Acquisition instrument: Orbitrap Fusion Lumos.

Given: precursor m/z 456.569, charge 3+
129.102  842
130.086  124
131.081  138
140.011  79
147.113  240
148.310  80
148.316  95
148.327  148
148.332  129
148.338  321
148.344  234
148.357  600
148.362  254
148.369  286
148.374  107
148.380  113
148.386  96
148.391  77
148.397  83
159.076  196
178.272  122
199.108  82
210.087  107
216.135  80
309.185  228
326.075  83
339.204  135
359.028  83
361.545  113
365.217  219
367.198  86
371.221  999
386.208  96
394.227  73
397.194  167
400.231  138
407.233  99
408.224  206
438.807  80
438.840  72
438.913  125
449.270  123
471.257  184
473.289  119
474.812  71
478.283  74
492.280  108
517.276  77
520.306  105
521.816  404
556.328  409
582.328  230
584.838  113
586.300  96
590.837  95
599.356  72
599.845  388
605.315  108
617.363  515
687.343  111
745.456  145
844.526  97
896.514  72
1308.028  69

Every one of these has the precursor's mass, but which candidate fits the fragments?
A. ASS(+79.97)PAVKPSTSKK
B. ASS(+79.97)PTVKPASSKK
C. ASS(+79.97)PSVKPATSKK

Option: B; peptide: ASS(+79.97)PTVKPASSKK. Matched b and y fragment ions: 6 for A, 12 for B and 6 for C.

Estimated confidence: 99%
Ions assigned: y1-18 = 129.102, y6 = 617.363, y11-98(2+) = 556.328, y10(2+) = 521.816, y12-98(2+) = 599.845, y1 = 147.113, y6(2+) = 309.185, b2 = 159.076, int. PASSK = 471.257, y7 = 745.456, a2 = 131.081, y1-17 = 130.086, y4 = 449.270, y9(2+) = 473.289, y11(2+) = 605.315, y5 = 520.306, y8 = 844.526, b3 = 326.075, y4-18(2+) = 216.135, y6-18 = 599.356